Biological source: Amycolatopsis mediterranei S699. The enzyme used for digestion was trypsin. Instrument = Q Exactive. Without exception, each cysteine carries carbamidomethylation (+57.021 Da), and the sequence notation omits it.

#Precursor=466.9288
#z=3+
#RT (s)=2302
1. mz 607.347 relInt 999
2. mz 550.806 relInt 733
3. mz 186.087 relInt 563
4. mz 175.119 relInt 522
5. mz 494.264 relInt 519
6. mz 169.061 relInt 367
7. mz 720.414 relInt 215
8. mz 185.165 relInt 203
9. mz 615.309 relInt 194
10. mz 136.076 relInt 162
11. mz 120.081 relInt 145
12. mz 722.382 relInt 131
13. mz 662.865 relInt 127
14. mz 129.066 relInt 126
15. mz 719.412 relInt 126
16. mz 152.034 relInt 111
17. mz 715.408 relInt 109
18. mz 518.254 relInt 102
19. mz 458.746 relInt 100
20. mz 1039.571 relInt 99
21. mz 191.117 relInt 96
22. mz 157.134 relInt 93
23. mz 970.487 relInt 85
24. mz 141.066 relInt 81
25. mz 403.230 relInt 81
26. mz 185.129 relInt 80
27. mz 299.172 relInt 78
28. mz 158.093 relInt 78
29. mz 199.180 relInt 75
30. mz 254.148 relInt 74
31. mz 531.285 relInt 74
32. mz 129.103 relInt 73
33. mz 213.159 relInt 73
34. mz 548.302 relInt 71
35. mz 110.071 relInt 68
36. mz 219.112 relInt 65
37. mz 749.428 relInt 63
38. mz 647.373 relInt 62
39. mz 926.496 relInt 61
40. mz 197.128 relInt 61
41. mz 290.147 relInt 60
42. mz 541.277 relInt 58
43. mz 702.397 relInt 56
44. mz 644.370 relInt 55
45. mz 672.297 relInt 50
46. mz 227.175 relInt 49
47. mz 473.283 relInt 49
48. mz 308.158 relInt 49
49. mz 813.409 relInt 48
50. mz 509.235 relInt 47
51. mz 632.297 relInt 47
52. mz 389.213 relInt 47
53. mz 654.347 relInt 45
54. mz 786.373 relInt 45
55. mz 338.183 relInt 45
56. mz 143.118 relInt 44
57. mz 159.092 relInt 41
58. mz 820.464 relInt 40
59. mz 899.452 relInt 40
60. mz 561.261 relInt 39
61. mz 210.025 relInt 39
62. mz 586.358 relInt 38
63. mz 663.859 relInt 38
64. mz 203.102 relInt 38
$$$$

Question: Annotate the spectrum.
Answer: y1 +R at 175.12; y2 +D at 290.15; y3 +V at 389.21; y4 +E at 518.25; y7++ +LRE at 458.75; y8++ +A at 494.26; y9++ +L at 550.81; y10++ +L at 607.35; b2 +GQ at 186.09; b3 +L at 299.17; y6-NH3 at 786.37; y7-NH3 at 899.45; y8-NH3 at 970.49; y11-NH3++ at 662.87; b2-NH3 at 169.06; a2 at 158.09; int. LA-CO at 157.13; int. LA at 185.13; int. LL-CO at 199.18; int. LL at 227.18

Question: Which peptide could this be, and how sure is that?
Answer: GQLLALREEVDR
Confidence: 0.99
Not ruled out: none
Apparently also in the isolation window: LEEHYLPDLDR, 3+, precursor 467.23. Ions: y3 at 403.23; b4 at 509.24; y5 at 615.31; b5 at 672.30